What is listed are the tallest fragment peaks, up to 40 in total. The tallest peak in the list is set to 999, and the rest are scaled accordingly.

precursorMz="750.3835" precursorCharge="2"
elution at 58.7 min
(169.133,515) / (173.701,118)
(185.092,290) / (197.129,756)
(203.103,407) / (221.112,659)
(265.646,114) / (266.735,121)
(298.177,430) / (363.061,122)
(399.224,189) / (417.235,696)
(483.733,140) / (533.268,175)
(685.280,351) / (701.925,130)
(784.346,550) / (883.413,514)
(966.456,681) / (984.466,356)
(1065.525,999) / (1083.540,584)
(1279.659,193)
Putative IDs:
1. TESETHVVTVPVTT, probability 90%
Chemical formula: C64H106N16O25
Calculated monoisotopic mass: 1498.7515 Da
Bond coverage: 6 of 13
From protein: Cytosolic-abundant heat soluble protein 3 (CAHS3, J7M3T1)
Residues: 77-90
Taxon: Ramazzottius varieornatus
Observed mass: 1498.752 Da
Peptide ends: one end was not made by the enzyme
Stretches of unproven order: T1-H6, P11-V12
Assigned peaks: y2 at 221.112 | y4 at 417.235 | b6 at 685.280 | b7 at 784.346 | b8 at 883.413 | b9 at 984.466 | b10 at 1083.540 | b12 at 1279.659 | y4-H2O at 399.224 | b9-H2O at 966.456 | b9-H2O++ at 483.733 | b10-H2O at 1065.525 | b10-H2O++ at 533.268 | a2 at 203.103 | VP-CO internal at 169.133 | VP internal at 197.129 | TVP internal at 298.177

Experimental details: Species in the dataset: Ramazzottius varieornatus and Hypsibius exemplaris. Conditions of this sample: material: storage cells; treatment: starved 48 h. Cleaved with trypsin. How were the spectra acquired? On Orbitrap Exploris 480, using HCD.